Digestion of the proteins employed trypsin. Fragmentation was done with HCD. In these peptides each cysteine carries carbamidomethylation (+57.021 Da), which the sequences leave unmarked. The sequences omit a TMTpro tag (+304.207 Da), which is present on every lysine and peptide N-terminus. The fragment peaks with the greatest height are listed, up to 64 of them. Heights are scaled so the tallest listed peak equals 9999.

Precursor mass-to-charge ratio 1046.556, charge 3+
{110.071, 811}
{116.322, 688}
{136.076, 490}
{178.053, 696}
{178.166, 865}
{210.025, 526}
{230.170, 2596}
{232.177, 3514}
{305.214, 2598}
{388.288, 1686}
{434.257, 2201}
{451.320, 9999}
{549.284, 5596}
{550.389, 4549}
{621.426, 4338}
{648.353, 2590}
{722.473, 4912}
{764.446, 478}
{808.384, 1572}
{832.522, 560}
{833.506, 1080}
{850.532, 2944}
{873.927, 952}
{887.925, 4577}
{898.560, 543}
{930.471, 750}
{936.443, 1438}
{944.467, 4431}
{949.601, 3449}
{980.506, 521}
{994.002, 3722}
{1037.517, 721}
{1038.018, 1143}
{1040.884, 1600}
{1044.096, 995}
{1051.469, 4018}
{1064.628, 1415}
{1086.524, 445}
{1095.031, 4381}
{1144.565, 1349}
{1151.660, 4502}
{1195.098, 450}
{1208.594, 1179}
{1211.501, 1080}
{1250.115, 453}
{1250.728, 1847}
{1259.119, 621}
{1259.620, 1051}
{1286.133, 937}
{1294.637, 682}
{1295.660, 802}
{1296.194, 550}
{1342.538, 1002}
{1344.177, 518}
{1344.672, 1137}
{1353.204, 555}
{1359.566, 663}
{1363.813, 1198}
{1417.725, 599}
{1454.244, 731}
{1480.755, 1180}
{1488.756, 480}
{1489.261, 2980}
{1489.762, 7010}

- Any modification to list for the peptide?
  None to report.

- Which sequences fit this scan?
  EDVCQDCMKLVSDVQTAVK [very high]

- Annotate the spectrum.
  intact tag 305.214
b1 434.257
y1 451.320
b2 549.284
y2 550.389
y3 621.426
b3 648.353
y4 722.473
b4 808.384
y5-H2O 832.522
y5-NH3 833.506
y5 850.532
b9(2+) 887.925
y11(2+) 898.560
b5 936.443
b10(2+) 944.467
y6 949.601
b11(2+) 994.002
b12(2+) 1037.517
b12(2+) iso1 1038.018
p-NH3(3+) 1040.884
y13(2+) 1044.096
b6 1051.469
y7 1064.628
b13-NH3(2+) 1086.524
b13(2+) 1095.031
b14(2+) 1144.565
y8 1151.660
b15(2+) 1208.594
b7 1211.501
b16-H2O(2+) 1250.115
y9 1250.728
b16(2+) 1259.119
b16(2+) iso1 1259.620
b17-NH3(2+) 1286.133
b17(2+) 1294.637
b8 1342.538
b18(2+) 1344.177
b18(2+) iso1 1344.672
y10 1363.813